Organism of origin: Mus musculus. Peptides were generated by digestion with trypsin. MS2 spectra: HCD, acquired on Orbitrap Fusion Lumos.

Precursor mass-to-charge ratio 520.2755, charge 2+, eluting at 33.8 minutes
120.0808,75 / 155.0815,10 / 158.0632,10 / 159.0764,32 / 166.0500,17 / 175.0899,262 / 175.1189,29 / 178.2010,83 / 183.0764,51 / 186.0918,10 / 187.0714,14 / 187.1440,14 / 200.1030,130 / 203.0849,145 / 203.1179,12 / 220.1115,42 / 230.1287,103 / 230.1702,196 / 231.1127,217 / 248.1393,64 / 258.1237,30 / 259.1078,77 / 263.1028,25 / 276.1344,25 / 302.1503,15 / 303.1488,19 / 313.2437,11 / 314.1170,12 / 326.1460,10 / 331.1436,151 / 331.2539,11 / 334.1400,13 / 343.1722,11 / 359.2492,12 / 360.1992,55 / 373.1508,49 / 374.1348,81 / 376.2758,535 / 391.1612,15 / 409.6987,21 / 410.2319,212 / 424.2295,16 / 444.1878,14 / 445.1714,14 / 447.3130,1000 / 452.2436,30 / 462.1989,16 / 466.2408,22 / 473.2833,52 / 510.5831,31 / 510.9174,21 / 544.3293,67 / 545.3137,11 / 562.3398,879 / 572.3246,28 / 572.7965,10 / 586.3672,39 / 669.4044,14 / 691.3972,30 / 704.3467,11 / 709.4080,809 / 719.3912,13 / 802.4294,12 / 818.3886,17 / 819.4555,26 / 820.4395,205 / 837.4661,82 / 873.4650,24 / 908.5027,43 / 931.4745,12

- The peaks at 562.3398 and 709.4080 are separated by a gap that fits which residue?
  The residue matching the gap of 147.0682 is phenylalanine (F), residue mass 147.0684.

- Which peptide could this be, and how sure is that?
  MAQFDAK[TMT6plex] (prob. 0.99)

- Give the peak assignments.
  120.0808  immonium F
159.0764  internal-DA-CO
175.0899  a2
187.0714  internal-DA
200.1030  internal-AQ
203.0849  b2
230.1702  whole tag
248.1393  internal-QF-CO
263.1028  internal-FD
276.1344  internal-QF
303.1488  a3
314.1170  b3-NH3
331.1436  b3
334.1400  internal-FDA
359.2492  y1-NH3
376.2758  y1
391.1612  internal-QFD
410.2319  y5-H2O++
447.3130  y2
462.1989  internal-AQFD
544.3293  y3-H2O
545.3137  y3-NH3
562.3398  y3
691.3972  y4-H2O
709.4080  y4
819.4555  y5-H2O
820.4395  y5-NH3
837.4661  y5
908.5027  y6

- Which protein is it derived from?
  Elongation factor 1-gamma (Eef1g, Q9D8N0), residues 213 to 219.

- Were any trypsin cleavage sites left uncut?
  No.

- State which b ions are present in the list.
  b2 and b3.

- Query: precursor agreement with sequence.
  From the calculated m/z, 520.2758, an error of -0.6 ppm follows.